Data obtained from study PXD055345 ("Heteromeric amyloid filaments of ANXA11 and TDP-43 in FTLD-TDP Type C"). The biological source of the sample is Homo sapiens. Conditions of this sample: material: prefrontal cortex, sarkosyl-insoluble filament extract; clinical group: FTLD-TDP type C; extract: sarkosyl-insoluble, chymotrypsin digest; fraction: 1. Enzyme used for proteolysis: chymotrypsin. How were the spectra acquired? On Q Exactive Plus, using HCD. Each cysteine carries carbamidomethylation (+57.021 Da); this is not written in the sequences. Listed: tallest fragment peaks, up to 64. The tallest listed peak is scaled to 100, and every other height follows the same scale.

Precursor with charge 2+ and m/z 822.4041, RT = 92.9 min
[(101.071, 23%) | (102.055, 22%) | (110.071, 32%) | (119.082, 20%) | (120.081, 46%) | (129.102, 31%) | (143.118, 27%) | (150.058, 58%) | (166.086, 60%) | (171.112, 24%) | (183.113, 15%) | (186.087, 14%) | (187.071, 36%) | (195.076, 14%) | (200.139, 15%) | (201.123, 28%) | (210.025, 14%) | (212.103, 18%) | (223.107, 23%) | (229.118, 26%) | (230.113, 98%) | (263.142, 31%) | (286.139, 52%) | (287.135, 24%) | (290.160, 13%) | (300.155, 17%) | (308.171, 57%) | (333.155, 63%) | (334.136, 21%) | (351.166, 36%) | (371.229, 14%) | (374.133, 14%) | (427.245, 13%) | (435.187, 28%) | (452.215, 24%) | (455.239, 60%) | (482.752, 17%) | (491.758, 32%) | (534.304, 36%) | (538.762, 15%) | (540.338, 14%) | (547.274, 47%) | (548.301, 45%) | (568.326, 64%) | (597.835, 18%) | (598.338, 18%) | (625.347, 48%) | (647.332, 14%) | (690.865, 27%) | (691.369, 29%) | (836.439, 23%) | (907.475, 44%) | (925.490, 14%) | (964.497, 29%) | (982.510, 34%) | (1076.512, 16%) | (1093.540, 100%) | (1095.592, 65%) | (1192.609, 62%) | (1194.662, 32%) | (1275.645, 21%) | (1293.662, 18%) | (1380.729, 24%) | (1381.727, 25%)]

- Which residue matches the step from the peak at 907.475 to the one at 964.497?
  The difference is 57.022, which corresponds to glycine (G), residue mass 57.021.

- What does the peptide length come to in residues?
  Length: 16 residues.

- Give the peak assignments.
  - y1 +F, 166.086
- y2 +G, 223.107
- y3 +Q, 351.166
- y4 +T, 452.215
- b2 +GL, 171.112
- b3 +H, 308.171
- b4 +F, 455.239
- b5 +L, 568.326
- b6 +G, 625.347
- b8 +PN, 836.439
- b9 +A, 907.475
- b10 +G, 964.497
- b10++, 482.752
- b11 +E, 1093.540
- b11++, 547.274
- b12 +V, 1192.609
- b13 +T, 1293.662
- b13++, 647.332
- y3-H2O, 333.155
- y3-NH3, 334.136
- y4-NH3, 435.187
- b3-H2O, 290.160
- b11-NH3++, 538.762
- b13-H2O, 1275.645
- a2, 143.118
- a4, 427.245
- internal VT-H2O, 183.113
- internal NA, 186.087
- internal GE, 187.071
- internal VT, 201.123
- internal PN, 212.103
- internal EV, 229.118
- internal TQ, 230.113
- internal GEV, 286.139
- internal TQG, 287.135
- Q immonium, 101.071
- E immonium, 102.055
- H immonium, 110.071
- F immonium, 120.081

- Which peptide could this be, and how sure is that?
  GLHFLGPNAGEVTQGF
Certainty: strong, 90%

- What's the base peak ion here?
  At m/z 1093.540: b11, corresponding to the first 11 residues (GLHFLGPNAGE), charge 1+.

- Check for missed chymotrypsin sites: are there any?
  3 skipped, after L2, F4 and L5.